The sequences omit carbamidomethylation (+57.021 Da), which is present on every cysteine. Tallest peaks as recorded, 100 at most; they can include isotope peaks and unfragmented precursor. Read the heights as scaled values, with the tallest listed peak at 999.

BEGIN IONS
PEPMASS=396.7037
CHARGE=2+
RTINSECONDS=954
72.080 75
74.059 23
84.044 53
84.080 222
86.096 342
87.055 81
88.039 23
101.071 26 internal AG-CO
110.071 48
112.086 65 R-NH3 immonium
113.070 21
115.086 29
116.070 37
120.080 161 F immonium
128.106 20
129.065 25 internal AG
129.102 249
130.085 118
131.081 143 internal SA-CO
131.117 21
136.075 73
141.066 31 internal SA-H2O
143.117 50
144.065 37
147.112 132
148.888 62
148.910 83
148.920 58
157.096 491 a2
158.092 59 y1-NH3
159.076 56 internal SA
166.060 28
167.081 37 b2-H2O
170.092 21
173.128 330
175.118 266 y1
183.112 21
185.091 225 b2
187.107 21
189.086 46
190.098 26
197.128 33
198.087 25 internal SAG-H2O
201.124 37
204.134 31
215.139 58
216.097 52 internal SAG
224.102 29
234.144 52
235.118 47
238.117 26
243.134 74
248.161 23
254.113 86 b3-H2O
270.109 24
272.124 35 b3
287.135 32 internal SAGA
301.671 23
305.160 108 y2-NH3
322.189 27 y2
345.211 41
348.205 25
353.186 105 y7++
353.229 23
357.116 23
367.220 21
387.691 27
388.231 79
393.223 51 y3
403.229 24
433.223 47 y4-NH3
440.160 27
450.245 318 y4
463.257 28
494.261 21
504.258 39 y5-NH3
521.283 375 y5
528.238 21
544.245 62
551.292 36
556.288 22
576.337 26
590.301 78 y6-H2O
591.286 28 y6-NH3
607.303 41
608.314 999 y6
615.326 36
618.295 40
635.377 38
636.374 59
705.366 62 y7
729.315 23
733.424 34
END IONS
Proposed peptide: SPSAGAFR
P(correct): 99%
Mods: none; Calculated monoisotopic mass: 791.3926 Da; Mass error: +0.3 ppm; From protein: PLU-1 family protein (TGME49_253750, S8F7G4); Order not shown by the fragments: none

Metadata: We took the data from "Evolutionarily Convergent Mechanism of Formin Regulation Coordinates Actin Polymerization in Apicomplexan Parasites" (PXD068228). The material is from Toxoplasma gondii ME49. Recorded for this sample: strain: ME49; extract: in-gel tryptic digest. The peptides come from proteins digested with trypsin. Spectra from Orbitrap Eclipse.